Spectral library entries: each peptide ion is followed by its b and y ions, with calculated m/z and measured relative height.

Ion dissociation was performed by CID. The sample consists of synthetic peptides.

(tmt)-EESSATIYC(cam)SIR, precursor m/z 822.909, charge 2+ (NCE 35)
288.203 → 5 [y2]
359.213 → 37 [b1]
375.235 → 8 [y3]
488.255 → 68 [b2]
535.266 → 15 [y4]
575.287 → 34 [b3]
579.285 → 2 [y10^2+]
643.806 → 1 [y11^2+]
662.319 → 30 [b4]
698.329 → 41 [y5]
733.357 → 38 [b5]
811.413 → 18 [y6]
834.404 → 44 [b6]
912.461 → 32 [y7]
947.488 → 74 [b7]
983.498 → 32 [y8]
1070.530 → 42 [y9]
1110.552 → 42 [b8]
1157.562 → 100 [y10]
1270.582 → 20 [b9]
1286.604 → 70 [y11]
1357.614 → 19 [b10]
1470.698 → 23 [b11]

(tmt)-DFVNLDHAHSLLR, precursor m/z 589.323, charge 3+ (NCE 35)
175.119 → 8 [y1]
201.147 → 1 [y3^2+]
288.203 → 5 [y2]
313.193 → 4 [y5^2+]
345.197 → 7 [b1]
348.711 → 8 [y6^2+]
401.287 → 7 [y3]
417.241 → 67 [y7^2+]
474.754 → 13 [y8^2+]
488.319 → 36 [y4]
492.266 → 17 [b2]
531.296 → 12 [y9^2+]
535.777 → 53 [b7^2+]
571.296 → 61 [b8^2+]
591.334 → 1 [b3]
625.378 → 100 [y5]
637.852 → 3 [y11^2+]
639.825 → 17 [b9^2+]
683.341 → 6 [b10^2+]
696.415 → 52 [y6]
705.377 → 25 [b4]
711.386 → 9 [y12^2+]
739.883 → 11 [b11^2+]
796.425 → 21 [b12^2+]
818.461 → 8 [b5]
833.474 → 15 [y7]
933.488 → 63 [b6]
948.501 → 12 [y8]
1070.547 → 4 [b7]
1141.584 → 3 [b8]
1175.628 → 2 [y10]

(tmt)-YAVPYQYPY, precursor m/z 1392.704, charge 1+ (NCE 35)
393.234 → 2 [b1]
464.271 → 17 [b2]
563.339 → 56 [b3]
660.392 → 1 [b4]
823.455 → 9 [b5]
830.372 → 17 [y6]
929.440 → 3 [y7]
951.514 → 47 [b6]
1000.477 → 1 [y8]
1114.577 → 100 [b7]
1211.630 → 3 [b8]

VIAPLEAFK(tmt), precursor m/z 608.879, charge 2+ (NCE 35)
213.160 → 2 [b2]
284.197 → 3 [b3]
376.276 → 10 [y1]
467.284 → 100 [y6^2+]
494.334 → 2 [b5]
502.803 → 42 [y7^2+]
523.344 → 11 [y2]
559.345 → 2 [y8^2+]
594.381 → 12 [y3]
623.376 → 4 [b6]
694.413 → 6 [b7]
723.424 → 7 [y4]
836.508 → 2 [y5]
841.482 → 4 [b8]
933.561 → 12 [y6]
1004.598 → 4 [y7]

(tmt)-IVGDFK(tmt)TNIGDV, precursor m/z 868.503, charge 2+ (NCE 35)
343.254 → 7 [b1]
442.323 → 4 [b2]
499.344 → 1 [b3]
559.852 → 4 [b6^2+]
610.376 → 34 [b7^2+]
614.371 → 25 [b4]
619.335 → 1 [y9^2+]
667.398 → 23 [b8^2+]
697.380 → 1 [y11^2+]
723.940 → 22 [b9^2+]
752.450 → 8 [b10^2+]
761.440 → 6 [b5]
809.964 → 100 [b11^2+]
975.567 → 2 [y7]
1118.697 → 2 [b6]
1122.636 → 21 [y8]
1219.745 → 1 [b7]
1237.663 → 1 [y9]
1294.684 → 6 [y10]
1393.752 → 8 [y11]

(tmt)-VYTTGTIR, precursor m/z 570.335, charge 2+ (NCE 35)
175.119 → 15 [y1]
288.203 → 5 [y2]
329.239 → 36 [b1]
389.251 → 1 [y3]
446.272 → 6 [y4]
492.302 → 19 [b2]
547.320 → 15 [y5]
593.350 → 13 [b3]
648.367 → 22 [y6]
694.397 → 15 [b4]
751.419 → 19 [b5]
811.431 → 100 [y7]
852.466 → 62 [b6]
965.551 → 26 [b7]

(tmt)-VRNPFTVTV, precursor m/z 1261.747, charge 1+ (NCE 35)
485.340 → 8 [b2]
599.383 → 16 [b3]
777.414 → 2 [y7]
843.504 → 3 [b5]
933.515 → 4 [y8]
944.552 → 4 [b6]
1043.620 → 10 [b7]
1144.668 → 100 [b8]

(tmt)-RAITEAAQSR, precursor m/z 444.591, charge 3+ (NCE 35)
131.579 → 2 [y2^2+]
175.119 → 12 [y1]
193.639 → 9 [b1^2+]
229.158 → 10 [b2^2+]
231.127 → 5 [y4^2+]
262.151 → 13 [y2]
285.700 → 5 [b3^2+]
331.167 → 2 [y6^2+]
336.224 → 13 [b4^2+]
381.691 → 5 [y7^2+]
386.271 → 11 [b1]
390.210 → 48 [y3]
400.745 → 100 [b5^2+]
436.264 → 85 [b6^2+]
438.233 → 67 [y8^2+]
457.308 → 9 [b2]
461.247 → 35 [y4]
471.782 → 40 [b7^2+]
473.751 → 1 [y9^2+]
532.284 → 80 [y5]
535.811 → 76 [b8^2+]
570.393 → 21 [b3]
579.327 → 49 [b9^2+]
661.326 → 32 [y6]
762.374 → 6 [y7]
800.483 → 2 [b5]
871.520 → 2 [b6]
875.458 → 5 [y8]
942.557 → 6 [b7]

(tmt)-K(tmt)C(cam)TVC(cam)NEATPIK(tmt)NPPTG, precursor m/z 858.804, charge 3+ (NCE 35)
274.140 → 2 [y3]
371.193 → 19 [y4]
424.757 → 2 [b3^2+]
474.291 → 3 [b4^2+]
485.235 → 3 [y5]
526.819 → 11 [y8^2+]
554.306 → 4 [b5^2+]
577.343 → 2 [y9^2+]
587.428 → 3 [b1]
611.328 → 12 [b6^2+]
612.861 → 2 [y10^2+]
675.849 → 38 [b7^2+]
711.368 → 45 [b8^2+]
747.459 → 2 [b2]
761.892 → 55 [b9^2+]
810.418 → 3 [b10^2+]
814.419 → 11 [y13^2+]
842.493 → 9 [y6]
866.960 → 1 [b11^2+]
947.575 → 4 [b4]
955.577 → 4 [y7]
1045.589 → 25 [b12^2+]
1052.630 → 43 [y8]
1102.610 → 100 [b13^2+]
1107.605 → 2 [b5]
1153.678 → 10 [y9]
1199.663 → 3 [b15^2+]
1221.648 → 1 [b6]
1224.715 → 5 [y10]
1350.691 → 2 [b7]
1421.728 → 3 [b8]
1522.776 → 7 [b9]

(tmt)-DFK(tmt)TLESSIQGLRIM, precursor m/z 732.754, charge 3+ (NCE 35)
345.197 → 25 [b1]
425.265 → 5 [b3^2+]
475.789 → 20 [b4^2+]
492.266 → 7 [b2]
532.328 → 59 [y4]
589.349 → 20 [y5]
596.853 → 100 [b6^2+]
640.369 → 27 [b7^2+]
674.369 → 39 [y12^2+]
683.885 → 39 [b8^2+]
717.408 → 20 [y6]
740.427 → 9 [b9^2+]
804.456 → 16 [b10^2+]
830.492 → 11 [y7]
832.967 → 45 [b11^2+]
849.523 → 7 [b3]
852.998 → 16 [y13^2+]
889.509 → 30 [b12^2+]
917.524 → 27 [y8]
926.532 → 77 [y14^2+]
950.571 → 9 [b4]
967.559 → 5 [b13^2+]
1004.556 → 48 [y9]
1063.655 → 2 [b5]
1133.598 → 18 [y10]
1246.682 → 5 [y11]
1347.730 → 9 [y12]

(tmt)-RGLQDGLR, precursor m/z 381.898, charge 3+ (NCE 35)
173.116 → 1 [y3^2+]
175.119 → 20 [y1]
230.629 → 2 [y4^2+]
278.692 → 2 [b3^2+]
288.203 → 3 [y2]
342.721 → 7 [b4^2+]
345.224 → 50 [y3]
400.235 → 100 [b5^2+]
428.746 → 48 [b6^2+]
443.293 → 3 [b2]
460.251 → 21 [y4]
485.288 → 27 [b7^2+]
556.377 → 6 [b3]
588.310 → 4 [y5]
701.394 → 2 [y6]
758.416 → 2 [y7]
856.484 → 3 [b6]

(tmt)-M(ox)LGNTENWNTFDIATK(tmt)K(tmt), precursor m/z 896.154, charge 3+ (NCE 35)
376.276 → 20 [y1]
509.855 → 100 [y5^2+]
748.448 → 20 [y9^2+]
834.581 → 40 [y3]
905.618 → 40 [y4]
1099.086 → 40 [y15^2+]
1155.628 → 60 [y16^2+]
1668.753 → 20 [b12]

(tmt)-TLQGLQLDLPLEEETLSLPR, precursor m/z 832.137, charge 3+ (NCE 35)
272.172 → 69 [y2]
385.256 → 86 [y3]
444.302 → 7 [b2]
472.288 → 79 [y4]
472.756 → 48 [y8^2+]
537.277 → 3 [y9^2+]
572.361 → 31 [b3]
585.372 → 24 [y5]
629.382 → 17 [b4]
642.346 → 45 [y11^2+]
686.420 → 17 [y6]
698.888 → 28 [y12^2+]
742.466 → 10 [b5]
756.401 → 7 [y13^2+]
812.943 → 14 [y14^2+]
815.462 → 38 [y7]
870.525 → 21 [b6]
944.505 → 17 [y8]
983.609 → 24 [b7]
1073.547 → 3 [y9]
1098.636 → 34 [b8]
1211.720 → 100 [b9]
1283.684 → 34 [y11]
1421.857 → 14 [b11]
1511.795 → 7 [y13]
1550.899 → 10 [b12]

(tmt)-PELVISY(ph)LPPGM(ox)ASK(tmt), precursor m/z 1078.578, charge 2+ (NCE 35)
376.276 → 13 [y1]
456.266 → 15 [b2]
463.308 → 7 [y2]
534.345 → 6 [y3]
569.350 → 20 [b3]
644.814 → 1 [y9^2+]
668.418 → 41 [b4]
681.380 → 3 [y4]
738.402 → 5 [y5]
781.502 → 32 [b5]
794.406 → 2 [y12^2+]
835.455 → 7 [y6]
850.948 → 12 [y13^2+]
868.534 → 59 [b6]
915.470 → 13 [y14^2+]
932.507 → 100 [y7]
1045.591 → 14 [y8]
1111.564 → 11 [b7]
1224.648 → 70 [b8]
1288.621 → 4 [y9]
1321.701 → 3 [b9]
1375.653 → 12 [y10]
1475.775 → 2 [b11]
1488.737 → 8 [y11]
1587.806 → 2 [y12]
1622.810 → 2 [b12]
1700.890 → 3 [y13]